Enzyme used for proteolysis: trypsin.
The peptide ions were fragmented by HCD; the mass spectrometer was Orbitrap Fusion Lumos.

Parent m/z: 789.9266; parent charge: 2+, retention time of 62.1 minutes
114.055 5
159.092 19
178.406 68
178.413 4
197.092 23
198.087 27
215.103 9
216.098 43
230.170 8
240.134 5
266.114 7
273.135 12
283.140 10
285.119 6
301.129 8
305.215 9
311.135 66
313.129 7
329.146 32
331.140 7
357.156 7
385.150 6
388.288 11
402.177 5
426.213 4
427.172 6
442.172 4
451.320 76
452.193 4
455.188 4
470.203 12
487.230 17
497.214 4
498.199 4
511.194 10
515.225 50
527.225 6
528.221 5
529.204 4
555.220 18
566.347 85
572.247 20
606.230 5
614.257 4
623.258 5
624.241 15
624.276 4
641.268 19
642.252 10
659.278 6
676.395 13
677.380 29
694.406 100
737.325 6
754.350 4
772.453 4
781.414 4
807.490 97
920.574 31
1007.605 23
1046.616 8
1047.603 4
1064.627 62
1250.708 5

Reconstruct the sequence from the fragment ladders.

Converting the precursor at m/z 789.9266 (2+) to neutral mass gives 1577.839 Da.

With water plus a proton (19.018) as the starting point, the y ladder from the C-terminus reads:
y1 451.320: +432.302 = K(+304.21)
y2 566.347: +115.027 = D
y3 694.406: +128.059 = Q
y4 807.490: +113.084 = L/I
y5 920.574: +113.084 = L/I
y6 1007.605: +87.031 = S
y7 1064.627: +57.022 = G
y8 1250.708: +186.081 = W
Between the last y ion and the whole peptide (MH+): 328.14 = a gap that this step does not resolve

b ladder, read from the N-terminal end, beginning with a proton (1.007):
b1 114.055: +113.048 = A with the terminal +42.01
b2 215.103: +101.048 = T
b3 329.146: +114.043 = N
b4 515.225: +186.079 = W
b5 572.247: +57.022 = G
b6 659.278: +87.031 = S

The matching peptide is [Acetyl]-ATNWGSLLQDK[TMTpro]; 1577.837 Da is its calculated mass. Caveat: nothing in these steps tells L from I.

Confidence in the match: 99%
Fragment matches:
mz,ion
451.320,y1
566.347,y2
694.406,y3
807.490,y4
920.574,y5
1007.605,y6
1064.627,y7
1250.708,y8
114.055,b1
215.103,b2
329.146,b3
515.225,b4
572.247,b5
659.278,b6
676.395,y3-H2O
677.380,y3-NH3
1046.616,y7-H2O
1047.603,y7-NH3
197.092,b2-H2O
311.135,b3-H2O
497.214,b4-H2O
498.199,b4-NH3
555.220,b5-NH3
641.268,b6-H2O
642.252,b6-NH3
754.350,b7-H2O
487.230,a4
781.414,precursor-NH3^2
198.087,internal-TN-H2O
216.098,internal-TN
273.135,internal-NW-CO
301.129,internal-NW
313.129,internal-WGS-H2O
331.140,internal-WGS
402.177,internal-TNW
159.092,imm(W)
305.215,whole tag